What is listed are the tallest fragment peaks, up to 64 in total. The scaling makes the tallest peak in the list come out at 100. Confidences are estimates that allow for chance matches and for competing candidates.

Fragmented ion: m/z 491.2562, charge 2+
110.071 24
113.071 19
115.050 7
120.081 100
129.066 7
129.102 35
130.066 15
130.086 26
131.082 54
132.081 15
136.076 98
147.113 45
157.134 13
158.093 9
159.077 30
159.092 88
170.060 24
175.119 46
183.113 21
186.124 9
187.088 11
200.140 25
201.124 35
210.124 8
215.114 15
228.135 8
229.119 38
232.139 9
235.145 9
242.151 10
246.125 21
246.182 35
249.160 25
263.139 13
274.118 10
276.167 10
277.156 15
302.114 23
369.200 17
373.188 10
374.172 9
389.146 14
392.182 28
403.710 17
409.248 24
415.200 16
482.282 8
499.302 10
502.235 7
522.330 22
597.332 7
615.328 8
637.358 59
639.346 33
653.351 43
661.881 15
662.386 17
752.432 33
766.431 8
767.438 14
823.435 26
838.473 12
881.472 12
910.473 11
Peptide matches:
  ASWDLYVK 99%
Modified residues: none | Formula: C47H68N10O13 | Theoretical neutral mass: 980.4967 Da | Error: +1.1 ppm | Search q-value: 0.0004 | Measured neutral mass: 980.498 Da | Stretches of unproven order: none
Peak annotations:
110.071 24 none
113.071 19 none
115.050 7 none
120.081 100 none
129.066 7 none
129.102 35 y1-H2O
130.066 15 none
130.086 26 y1-NH3
131.082 54 a2
132.081 15 none
136.076 98 imm. Y
147.113 45 y1
157.134 13 none
158.093 9 none
159.077 30 b2
159.092 88 imm. W
170.060 24 none
175.119 46 none
183.113 21 none
186.124 9 none
187.088 11 none
200.140 25 none
201.124 35 none
210.124 8 none
215.114 15 none
228.135 8 none
229.119 38 none
232.139 9 none
235.145 9 none
242.151 10 none
246.125 21 none
246.182 35 y2
249.160 25 none
263.139 13 none
274.118 10 none
276.167 10 none
277.156 15 none
302.114 23 none
369.200 17 none
373.188 10 none
374.172 9 none
389.146 14 SWD internal
392.182 28 DLY internal
403.710 17 y6-NH3^2
409.248 24 y3
415.200 16 WDL internal
482.282 8 none
499.302 10 none
502.235 7 none
522.330 22 y4
597.332 7 none
615.328 8 none
637.358 59 y5
639.346 33 none
653.351 43 none
661.881 15 none
662.386 17 none
752.432 33 none
766.431 8 none
767.438 14 none
823.435 26 y6
838.473 12 none
881.472 12 none
910.473 11 y7

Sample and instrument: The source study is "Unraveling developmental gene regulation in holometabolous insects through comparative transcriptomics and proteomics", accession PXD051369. Source species: Bombyx mori. Conditions of this sample: material: whole animal; time: egg, freshly laid (white); stage: egg. Protease for the digest: trypsin. The peptide ions were fragmented by HCD; the mass spectrometer was Orbitrap Exploris 480.